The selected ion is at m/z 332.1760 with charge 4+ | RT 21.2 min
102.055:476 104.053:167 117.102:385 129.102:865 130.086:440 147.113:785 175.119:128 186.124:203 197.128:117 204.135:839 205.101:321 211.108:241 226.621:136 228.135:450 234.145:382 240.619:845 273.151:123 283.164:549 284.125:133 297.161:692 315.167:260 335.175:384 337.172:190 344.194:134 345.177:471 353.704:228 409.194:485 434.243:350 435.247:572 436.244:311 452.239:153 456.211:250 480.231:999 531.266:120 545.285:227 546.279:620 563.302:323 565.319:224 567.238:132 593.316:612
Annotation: 480.231: b4+; 129.102: y1-H2O+; 240.619: b4++; 147.113: y1+; 297.161: b5++; 593.316: b5+; 409.194: b3+; 102.055: immonium E; 345.177: y3-NH3+; 130.086: y1-NH3+; 234.145: y2+; 205.101: b3++; 353.704: b6++; 565.319: a5+; 452.239: a4+; 344.194: y3-H2O+
Ranking:
1) RDHALLEEQSK 0.99
Theoretical neutral mass: 1324.6735 Da
Error: +1.0 ppm
Bonds covered: 6 of 10
Measured neutral mass: 1324.675 Da
Residues whose order the peaks leave open: R1-H3, E7-Q9

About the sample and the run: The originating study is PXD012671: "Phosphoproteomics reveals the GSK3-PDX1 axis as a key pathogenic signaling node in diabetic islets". The study's record names Homo sapiens and Mus musculus. Sample details: material: pancreatic islets. Cleaved with trypsin. Recorded with HCD fragmentation (instrument: Q Exactive).